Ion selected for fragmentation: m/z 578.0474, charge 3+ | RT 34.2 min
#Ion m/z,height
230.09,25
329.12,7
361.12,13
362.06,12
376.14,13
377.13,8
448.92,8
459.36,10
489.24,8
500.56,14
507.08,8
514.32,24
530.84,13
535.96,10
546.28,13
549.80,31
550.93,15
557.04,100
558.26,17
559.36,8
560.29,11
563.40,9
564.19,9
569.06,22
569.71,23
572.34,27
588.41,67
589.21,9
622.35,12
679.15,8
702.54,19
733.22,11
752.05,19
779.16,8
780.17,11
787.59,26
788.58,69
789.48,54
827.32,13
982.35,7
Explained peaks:
329.12 b1+
376.14 y1+
489.24 y2+
514.32 b5++
572.34 prec-H2O+++
588.41 y6++
622.35 b7++
679.15 b8++
702.54 y8++
Interpretation: [+229.1629]-VIDLK[+229.1629]SELK[+229.1629] (prob. 99%)
PTMs: a TMT 6/10/11-plex tag on the N-terminus, a TMT 6/10/11-plex tag on K5 and a TMT 6/10/11-plex tag on K9 | Monoisotopic mass: 1731.1115 Da | Precursor mass error: +5.1 ppm | Explained intensity: 23% | Protein's organism: Homo sapiens | Precursor neutral mass: 1731.120 Da | Residues whose order the peaks leave open: I2-D3, L4-K5, S6-E7

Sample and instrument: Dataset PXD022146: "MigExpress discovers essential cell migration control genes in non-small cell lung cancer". Derived from Homo sapiens. Conditions of this sample: material: cultured cells (cell lysate); medium: RPMI with 10% FBS. The enzyme used for digestion was trypsin. Measured on Orbitrap Fusion Lumos (CID). Fragment tolerance: 0.5 m/z.